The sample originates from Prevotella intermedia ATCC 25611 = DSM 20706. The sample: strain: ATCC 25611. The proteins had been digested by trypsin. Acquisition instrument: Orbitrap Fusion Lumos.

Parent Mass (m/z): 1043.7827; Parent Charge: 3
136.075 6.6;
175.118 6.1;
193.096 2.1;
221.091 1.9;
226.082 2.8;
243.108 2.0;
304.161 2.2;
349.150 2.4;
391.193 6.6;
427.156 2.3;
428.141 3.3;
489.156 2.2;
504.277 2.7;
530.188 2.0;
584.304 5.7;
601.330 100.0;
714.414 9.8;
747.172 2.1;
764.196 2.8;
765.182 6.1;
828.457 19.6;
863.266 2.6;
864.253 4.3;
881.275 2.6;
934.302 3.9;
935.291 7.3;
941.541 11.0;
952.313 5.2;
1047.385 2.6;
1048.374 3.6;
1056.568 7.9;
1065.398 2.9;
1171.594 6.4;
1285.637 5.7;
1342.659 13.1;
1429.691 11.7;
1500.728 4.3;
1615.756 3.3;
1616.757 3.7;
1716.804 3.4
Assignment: QNSDC[Cysteinyl]DVAIQGYTDASGNDDINIPLSER
How sure: 0.90
PTMs: cysteinylation on C5; Theoretical neutral mass: 3128.3299 Da; Error: -1.2 ppm; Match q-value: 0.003
Assigned peaks:
175.118 y1 +R
304.161 y2 +E
391.193 y3 +S
504.277 y4 +L
601.330 y5 +P
714.414 y6 +I
828.457 y7 +N
941.541 y8 +I
1056.568 y9 +D
1171.594 y10 +D
1285.637 y11 +N
1342.659 y12 +G
1429.691 y13 +S
1500.728 y14 +A
1615.756 y15 +D
1716.804 y16 +T
243.108 b2 +QN
881.275 b7
952.313 b8 +A
1065.398 b9 +I
584.304 y5-NH3
226.082 b2-NH3
427.156 b4-H2O
428.141 b4-NH3
764.196 b6-H2O
765.182 b6-NH3
863.266 b7-H2O
864.253 b7-NH3
934.302 b8-H2O
935.291 b8-NH3
1047.385 b9-H2O
1048.374 b9-NH3
193.096 internal-GY-CO
221.091 internal-GY
349.150 internal-QGY
136.075 immonium Y
1616.757 y15 isotope